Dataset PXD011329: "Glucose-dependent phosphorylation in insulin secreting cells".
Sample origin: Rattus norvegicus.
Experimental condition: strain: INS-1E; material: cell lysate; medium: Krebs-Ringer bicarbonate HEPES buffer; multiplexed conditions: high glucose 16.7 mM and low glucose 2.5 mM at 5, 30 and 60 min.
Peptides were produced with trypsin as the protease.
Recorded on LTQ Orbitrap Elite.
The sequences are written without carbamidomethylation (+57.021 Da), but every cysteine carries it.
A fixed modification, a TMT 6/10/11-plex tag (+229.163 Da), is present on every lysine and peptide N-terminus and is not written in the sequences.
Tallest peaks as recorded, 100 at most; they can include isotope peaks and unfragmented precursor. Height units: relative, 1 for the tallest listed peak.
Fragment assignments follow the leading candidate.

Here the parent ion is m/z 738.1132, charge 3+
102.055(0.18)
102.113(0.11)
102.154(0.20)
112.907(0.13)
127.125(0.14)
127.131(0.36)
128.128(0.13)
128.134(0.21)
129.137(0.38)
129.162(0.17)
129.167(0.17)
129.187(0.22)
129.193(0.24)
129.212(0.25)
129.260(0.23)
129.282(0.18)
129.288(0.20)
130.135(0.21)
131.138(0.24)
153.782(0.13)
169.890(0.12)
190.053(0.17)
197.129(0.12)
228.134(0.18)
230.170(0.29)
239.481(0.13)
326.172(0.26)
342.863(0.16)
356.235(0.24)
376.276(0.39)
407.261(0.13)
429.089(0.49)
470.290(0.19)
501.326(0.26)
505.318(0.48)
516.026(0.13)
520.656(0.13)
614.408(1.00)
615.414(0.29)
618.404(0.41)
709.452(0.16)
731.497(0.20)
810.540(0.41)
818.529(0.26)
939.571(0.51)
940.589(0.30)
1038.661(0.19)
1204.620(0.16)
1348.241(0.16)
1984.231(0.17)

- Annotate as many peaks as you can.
  102.055 -> immonium E; 127.125 -> reporter; 127.131 -> reporter; 128.128 -> reporter; 128.134 -> reporter; 129.137 -> reporter; 130.135 -> reporter; 131.138 -> reporter; 197.129 -> int(PV); 228.134 -> int(VQ); 230.170 -> whole tag; 326.172 -> int(PVE); 376.276 -> y1+; 501.326 -> b3+; 505.318 -> y2+; 614.408 -> b4+; 615.414 -> b4+ M+1; 618.404 -> y3+; 731.497 -> y4+; 810.540 -> b6+; 818.529 -> y5+; 939.571 -> b7+; 1038.661 -> b8+

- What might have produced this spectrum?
  IASLPVEVQEVSLLEK 0.99

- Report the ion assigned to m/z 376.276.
  Identity of m/z 376.276: y1+ - the last residue (K), charge 1+.

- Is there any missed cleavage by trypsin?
  It has none.

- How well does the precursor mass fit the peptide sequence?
  We calculate m/z 738.1117, so the error is +2.1 ppm.